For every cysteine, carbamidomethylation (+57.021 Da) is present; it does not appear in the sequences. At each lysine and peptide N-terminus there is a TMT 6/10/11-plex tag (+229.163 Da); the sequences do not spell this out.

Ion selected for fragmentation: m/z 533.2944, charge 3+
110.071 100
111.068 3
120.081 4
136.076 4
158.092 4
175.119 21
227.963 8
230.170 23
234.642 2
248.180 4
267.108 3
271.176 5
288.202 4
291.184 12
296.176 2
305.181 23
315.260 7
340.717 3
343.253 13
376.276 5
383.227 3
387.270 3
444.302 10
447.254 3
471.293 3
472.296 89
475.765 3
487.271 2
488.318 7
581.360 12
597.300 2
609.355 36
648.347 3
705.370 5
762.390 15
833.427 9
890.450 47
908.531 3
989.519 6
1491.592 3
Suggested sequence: IEHVGAGGCTVLR (confidence 0.99)
Modifications: only the fixed ones | Theoretical neutral mass: 1596.8609 Da | Precursor mass error: +0.3 ppm | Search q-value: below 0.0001 | From protein: PAN2-PAN3 deadenylation complex catalytic subunit PAN2 (PAN2, A1Z7K9) | Residues: 179-191 | Taxon: Drosophila melanogaster | Observed mass: 1596.861 Da
Peak annotations: 110.07 = Imm-H | 158.09 = y1-NH3 | 175.12 = y1 | 230.17 = cleaved tag | 267.11 = internal EH | 271.18 = y2-NH3 | 288.20 = y2 | 296.18 = b3-H2O++ | 305.18 = b3++ | 315.26 = a1 | 343.25 = b1 | 383.23 = b5++ | 387.27 = y3 | 444.30 = a2 | 447.25 = b7++ | 471.29 = y4-NH3 | 472.30 = b2 | 475.77 = b8++ | 488.32 = y4 | 581.36 = a3 | 597.30 = b10-H2O++ | 609.36 = b3 | 648.35 = y5 | 705.37 = y6 | 762.39 = y7 | 833.43 = y8 | 890.45 = y9 | 989.52 = y10

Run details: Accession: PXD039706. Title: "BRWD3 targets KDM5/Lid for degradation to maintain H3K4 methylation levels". The sample is from Drosophila melanogaster. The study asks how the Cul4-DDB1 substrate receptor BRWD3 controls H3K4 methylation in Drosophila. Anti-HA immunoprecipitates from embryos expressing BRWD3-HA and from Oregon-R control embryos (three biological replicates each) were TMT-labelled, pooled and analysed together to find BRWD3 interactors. Recorded for this sample: material: embryos; time: 18-24 h after egg laying; extract: anti-HA immunoprecipitation; mixed conditions: BRWD3-HA IP and Oregon-R control IP, 3 replicates each. Digestion: trypsin. Recorded with HCD fragmentation (instrument: Orbitrap Fusion).